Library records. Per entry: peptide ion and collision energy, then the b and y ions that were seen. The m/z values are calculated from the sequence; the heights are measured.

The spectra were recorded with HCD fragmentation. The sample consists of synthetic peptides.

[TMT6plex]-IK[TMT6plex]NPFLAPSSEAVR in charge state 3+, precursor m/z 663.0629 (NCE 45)
-----
- picco 175.119 int. 710 [y1]
- picco 274.187 int. 60 [y2]
- picco 343.254 int. 280 [b1]
- picco 345.224 int. 290 [y3]
- picco 350.760 int. 240 [b2++]
- picco 407.781 int. 1000 [b3++]
- picco 456.308 int. 250 [b4++]
- picco 474.267 int. 40 [y4]
- picco 529.842 int. 530 [b5++]
- picco 561.299 int. 100 [y5]
- picco 586.384 int. 230 [b6++]
- picco 621.902 int. 160 [b7++]
- picco 648.331 int. 180 [y6]
- picco 700.512 int. 90 [b2]
- picco 713.945 int. 10 [b9++]
- picco 745.384 int. 470 [y7]
- picco 814.555 int. 210 [b3]
- picco 816.421 int. 280 [y8]
- picco 822.967 int. 20 [y13++]
- picco 911.608 int. 10 [b4]
- picco 929.505 int. 220 [y9]
- picco 1058.676 int. 60 [b5]
- picco 1076.573 int. 60 [y10]
- picco 1171.760 int. 30 [b6]
- picco 1173.626 int. 180 [y11]
- picco 1242.797 int. 20 [b7]
- picco 1287.669 int. 50 [y12]
-----

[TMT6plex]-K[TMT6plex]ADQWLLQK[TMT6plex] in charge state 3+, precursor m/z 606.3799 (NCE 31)
-----
- picco 294.218 int. 20 [b1++]
- picco 309.213 int. 20 [y3++]
- picco 329.736 int. 40 [b2++]
- picco 376.276 int. 200 [y1]
- picco 387.250 int. 1000 [b3++]
- picco 451.279 int. 250 [b4++]
- picco 504.334 int. 360 [y2]
- picco 522.824 int. 10 [y6++]
- picco 544.319 int. 450 [b5++]
- picco 600.861 int. 670 [b6++]
- picco 617.418 int. 440 [y3]
- picco 657.403 int. 340 [b7++]
- picco 721.432 int. 100 [b8++]
- picco 730.502 int. 180 [y4]
- picco 773.492 int. 60 [b3]
- picco 901.551 int. 50 [b4]
- picco 916.582 int. 70 [y5]
- picco 1044.640 int. 300 [y6]
- picco 1087.630 int. 30 [b5]
- picco 1159.667 int. 10 [y7]
- picco 1200.714 int. 30 [b6]
- picco 1230.704 int. 20 [y8]
- picco 1313.798 int. 20 [b7]
-----

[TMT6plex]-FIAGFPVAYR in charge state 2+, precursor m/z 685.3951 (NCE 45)
-----
- picco 175.119 int. 1000 [y1]
- picco 338.182 int. 90 [y2]
- picco 377.239 int. 860 [b1]
- picco 409.219 int. 50 [y3]
- picco 490.323 int. 320 [b2]
- picco 508.288 int. 30 [y4]
- picco 561.360 int. 200 [b3]
- picco 605.341 int. 310 [y5]
- picco 618.381 int. 670 [b4]
- picco 765.450 int. 380 [b5]
- picco 809.430 int. 70 [y7]
- picco 880.468 int. 80 [y8]
- picco 993.552 int. 50 [y9]
-----

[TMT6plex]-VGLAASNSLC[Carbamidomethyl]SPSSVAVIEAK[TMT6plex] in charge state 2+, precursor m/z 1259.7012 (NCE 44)
-----
- picco 329.239 int. 510 [b1]
- picco 376.276 int. 490 [y1]
- picco 386.260 int. 990 [b2]
- picco 447.313 int. 480 [y2]
- picco 499.344 int. 1000 [b3]
- picco 570.381 int. 910 [b4]
- picco 576.355 int. 310 [y3]
- picco 641.418 int. 480 [b5]
- picco 689.440 int. 200 [y4]
- picco 728.450 int. 270 [b6]
- picco 788.508 int. 120 [y5]
- picco 842.493 int. 360 [b7]
- picco 859.545 int. 120 [y6]
- picco 929.525 int. 340 [b8]
- picco 1042.609 int. 160 [b9]
- picco 1045.646 int. 40 [y8]
- picco 1202.640 int. 160 [b10]
- picco 1229.730 int. 60 [y10]
- picco 1289.672 int. 80 [b11]
-----

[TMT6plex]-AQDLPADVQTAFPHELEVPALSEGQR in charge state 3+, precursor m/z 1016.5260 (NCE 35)
-----
- picco 175.119 int. 90 [y1]
- picco 301.207 int. 90 [b1]
- picco 360.199 int. 190 [y3]
- picco 429.266 int. 80 [b2]
- picco 489.242 int. 20 [y4]
- picco 544.293 int. 790 [b3]
- picco 576.274 int. 70 [y5]
- picco 657.377 int. 1000 [b4]
- picco 689.358 int. 40 [y6]
- picco 732.876 int. 80 [y13++]
- picco 754.430 int. 40 [b5]
- picco 760.395 int. 50 [y7]
- picco 781.402 int. 100 [y14++]
- picco 825.467 int. 160 [b6]
- picco 854.936 int. 20 [y15++]
- picco 857.448 int. 860 [y8]
- picco 860.946 int. 50 [b14++]
- picco 925.468 int. 70 [b15++]
- picco 940.494 int. 890 [b7]
- picco 956.516 int. 320 [y9]
- picco 982.010 int. 40 [b16++]
- picco 1039.562 int. 420 [b8]
- picco 1046.531 int. 60 [b17++]
- picco 1054.542 int. 10 [y19++]
- picco 1085.559 int. 280 [y10]
- picco 1096.065 int. 30 [b18++]
- picco 1167.621 int. 130 [b9]
- picco 1198.643 int. 420 [y11]
- picco 1252.643 int. 20 [y23++]
- picco 1268.668 int. 80 [b10]
- picco 1327.685 int. 340 [y12]
- picco 1339.706 int. 170 [b11]
- picco 1464.744 int. 170 [y13]
- picco 1486.774 int. 180 [b12]
- picco 1561.797 int. 600 [y14]
- picco 1708.865 int. 80 [y15]
- picco 1779.902 int. 40 [y16]
- picco 1880.950 int. 30 [y17]
-----

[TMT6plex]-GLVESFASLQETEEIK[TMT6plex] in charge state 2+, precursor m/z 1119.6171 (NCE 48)
-----
- picco 287.192 int. 950 [b1]
- picco 376.276 int. 390 [y1]
- picco 400.276 int. 1000 [b2]
- picco 489.360 int. 150 [y2]
- picco 499.344 int. 450 [b3]
- picco 618.402 int. 60 [y3]
- picco 628.387 int. 510 [b4]
- picco 715.419 int. 320 [b5]
- picco 862.487 int. 160 [b6]
- picco 933.524 int. 100 [b7]
- picco 1020.556 int. 80 [b8]
-----

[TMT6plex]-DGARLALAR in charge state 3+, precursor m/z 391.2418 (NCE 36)
-----
- picco 175.119 int. 1000 [y1]
- picco 246.156 int. 190 [y2]
- picco 315.182 int. 340 [b4++]
- picco 345.197 int. 290 [b1]
- picco 359.240 int. 330 [y3]
- picco 371.724 int. 90 [b5++]
- picco 402.219 int. 430 [b2]
- picco 407.243 int. 430 [b6++]
- picco 414.264 int. 920 [y8++]
- picco 430.277 int. 750 [y4]
- picco 463.785 int. 310 [b7++]
- picco 473.256 int. 370 [b3]
- picco 543.361 int. 450 [y5]
- picco 629.357 int. 30 [b4]
- picco 813.478 int. 60 [b6]
-----

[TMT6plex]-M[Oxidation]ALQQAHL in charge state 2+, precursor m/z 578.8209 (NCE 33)
-----
- picco 269.161 int. 1000 [y2]
- picco 340.198 int. 167 [y3]
- picco 448.243 int. 71 [b2]
- picco 468.257 int. 48 [y4]
- picco 513.274 int. 452 [b7++]
- picco 561.327 int. 190 [b3]
- picco 596.315 int. 24 [y5]
- picco 689.385 int. 238 [b4]
- picco 780.436 int. 48 [y7]
- picco 817.444 int. 286 [b5]
- picco 888.481 int. 762 [b6]
-----

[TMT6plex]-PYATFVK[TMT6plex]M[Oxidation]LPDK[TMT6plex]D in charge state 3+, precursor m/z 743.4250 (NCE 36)
-----
- picco 352.195 int. 50 [y4++]
- picco 490.286 int. 230 [b2]
- picco 491.303 int. 920 [y2]
- picco 561.323 int. 210 [b3]
- picco 606.330 int. 60 [y3]
- picco 633.387 int. 620 [b7++]
- picco 660.883 int. 150 [y7++]
- picco 662.371 int. 190 [b4]
- picco 703.382 int. 1000 [y4]
- picco 706.904 int. 240 [b8++]
- picco 710.418 int. 60 [y8++]
- picco 763.446 int. 140 [b9++]
- picco 809.440 int. 180 [b5]
- picco 816.466 int. 230 [y5]
- picco 834.476 int. 60 [y10++]
- picco 869.486 int. 150 [b11++]
- picco 869.994 int. 130 [y11++]
- picco 908.508 int. 180 [b6]
- picco 963.502 int. 70 [y6]
-----

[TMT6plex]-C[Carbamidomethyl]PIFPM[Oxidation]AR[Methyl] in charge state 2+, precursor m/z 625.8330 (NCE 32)
-----
- picco 189.135 int. 270 [y1]
- picco 260.172 int. 70 [y2]
- picco 390.201 int. 1000 [b1]
- picco 487.254 int. 40 [b2]
- picco 504.260 int. 40 [y4]
- picco 600.338 int. 230 [b3]
- picco 651.328 int. 40 [y5]
- picco 747.406 int. 380 [b4]
- picco 764.412 int. 10 [y6]
- picco 844.459 int. 10 [b5]
- picco 861.465 int. 260 [y7]
- picco 991.494 int. 20 [b6]
- picco 1062.531 int. 30 [b7]
-----

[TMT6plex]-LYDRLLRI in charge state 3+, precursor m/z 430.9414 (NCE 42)
-----
- picco 132.102 int. 90 [y1]
- picco 288.203 int. 530 [y2]
- picco 335.740 int. 80 [y5++]
- picco 343.254 int. 760 [b1]
- picco 389.226 int. 480 [b4++]
- picco 393.253 int. 1000 [y6++]
- picco 401.287 int. 540 [y3]
- picco 445.768 int. 90 [b5++]
- picco 474.785 int. 100 [y7++]
- picco 502.311 int. 140 [b6++]
- picco 506.318 int. 310 [b2]
- picco 514.371 int. 170 [y4]
- picco 621.345 int. 400 [b3]
-----

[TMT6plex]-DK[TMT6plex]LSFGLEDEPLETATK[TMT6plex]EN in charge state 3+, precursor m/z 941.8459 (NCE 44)
-----
- picco 133.061 int. 20 [y1]
- picco 345.197 int. 660 [b1]
- picco 351.731 int. 220 [b2++]
- picco 408.273 int. 230 [b3++]
- picco 451.789 int. 520 [b4++]
- picco 525.323 int. 320 [b5++]
- picco 553.834 int. 1000 [b6++]
- picco 610.376 int. 370 [b7++]
- picco 619.361 int. 260 [y3]
- picco 674.897 int. 260 [b8++]
- picco 702.455 int. 280 [b2]
- picco 720.409 int. 300 [y4]
- picco 732.411 int. 880 [b9++]
- picco 791.446 int. 190 [y5]
- picco 796.932 int. 200 [b10++]
- picco 815.539 int. 140 [b3]
- picco 892.494 int. 190 [y6]
- picco 902.571 int. 160 [b4]
- picco 1049.640 int. 70 [b5]
- picco 1106.661 int. 170 [b6]
- picco 1134.620 int. 50 [y8]
- picco 1219.745 int. 40 [b7]
- picco 1231.673 int. 60 [y9]
- picco 1463.815 int. 100 [b9]
-----

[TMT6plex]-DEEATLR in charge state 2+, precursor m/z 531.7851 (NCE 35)
-----
- picco 175.119 int. 1000 [y1]
- picco 288.203 int. 60 [y2]
- picco 345.197 int. 310 [b1]
- picco 389.251 int. 40 [y3]
- picco 460.288 int. 300 [y4]
- picco 474.240 int. 180 [b2]
- picco 589.330 int. 170 [y5]
- picco 603.282 int. 400 [b3]
- picco 674.319 int. 360 [b4]
- picco 718.373 int. 350 [y6]
- picco 775.367 int. 520 [b5]
- picco 888.451 int. 170 [b6]
-----

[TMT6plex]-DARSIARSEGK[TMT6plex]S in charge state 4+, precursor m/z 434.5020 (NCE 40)
-----
- picco 106.050 int. 120 [y1]
- picco 286.671 int. 150 [b3++]
- picco 330.187 int. 60 [b4++]
- picco 333.868 int. 50 [b7+++]
- picco 345.197 int. 1000 [b1]
- picco 386.729 int. 70 [b5++]
- picco 405.893 int. 40 [b9+++]
- picco 416.234 int. 120 [b2]
- picco 422.248 int. 140 [b6++]
- picco 463.308 int. 60 [y2]
- picco 464.270 int. 180 [y11+++]
- picco 482.275 int. 140 [y7++]
- picco 500.298 int. 50 [b7++]
- picco 520.329 int. 230 [y3]
- picco 538.817 int. 70 [y8++]
- picco 582.333 int. 120 [y9++]
- picco 608.336 int. 70 [b9++]
- picco 636.847 int. 120 [b10++]
- picco 649.372 int. 60 [y4]
- picco 736.404 int. 100 [y5]
- picco 843.489 int. 30 [b6]
-----